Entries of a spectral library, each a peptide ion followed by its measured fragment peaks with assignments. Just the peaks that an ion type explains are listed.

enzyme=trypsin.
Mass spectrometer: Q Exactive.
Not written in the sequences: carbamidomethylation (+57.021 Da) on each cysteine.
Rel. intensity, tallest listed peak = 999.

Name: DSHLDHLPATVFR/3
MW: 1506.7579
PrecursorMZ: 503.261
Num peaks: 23
110.071 146 Imm-H
120.081 109 Imm-F
141.102 109 internal-PA-CO
169.098 88 internal-PA
175.119 195 y1
251.152 27 internal-HL
336.695 68 y6-H2O++
340.125 70 b3
345.701 390 y6++
353.152 298 b6++
366.177 73 internal-HLD
409.693 34 b7++
421.257 29 y3
453.208 75 b4
522.308 186 y4
568.238 200 b5
593.345 242 y5
677.299 189 a6
687.289 32 b6-H2O
690.394 999 y6
705.293 476 b6
790.383 66 a7
818.379 105 b7
Match confidence: confident, 99%